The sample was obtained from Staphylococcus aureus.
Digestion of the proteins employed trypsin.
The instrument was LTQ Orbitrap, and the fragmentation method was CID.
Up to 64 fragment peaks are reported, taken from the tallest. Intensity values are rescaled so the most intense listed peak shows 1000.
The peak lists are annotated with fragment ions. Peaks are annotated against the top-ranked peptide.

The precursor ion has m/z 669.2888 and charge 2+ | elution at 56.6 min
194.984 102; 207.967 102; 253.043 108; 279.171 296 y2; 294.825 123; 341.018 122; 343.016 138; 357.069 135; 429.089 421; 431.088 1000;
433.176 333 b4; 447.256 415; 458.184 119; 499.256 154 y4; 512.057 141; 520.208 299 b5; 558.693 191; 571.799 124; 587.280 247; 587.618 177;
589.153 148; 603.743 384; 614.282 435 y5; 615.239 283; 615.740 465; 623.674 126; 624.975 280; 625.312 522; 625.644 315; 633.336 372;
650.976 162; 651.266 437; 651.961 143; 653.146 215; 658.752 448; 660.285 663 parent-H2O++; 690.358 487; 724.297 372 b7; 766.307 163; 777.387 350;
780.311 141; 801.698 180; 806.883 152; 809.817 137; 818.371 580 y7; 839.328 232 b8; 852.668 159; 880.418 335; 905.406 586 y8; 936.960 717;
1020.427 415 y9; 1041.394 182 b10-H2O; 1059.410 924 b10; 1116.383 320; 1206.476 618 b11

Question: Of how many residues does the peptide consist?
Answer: Number of residues: 12.

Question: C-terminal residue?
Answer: Leucine or isoleucine (L/I).

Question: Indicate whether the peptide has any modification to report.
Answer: No reportable modification.

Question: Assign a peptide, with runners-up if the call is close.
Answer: SVMDSGFDGYFL
Confidence: almost certain, 99%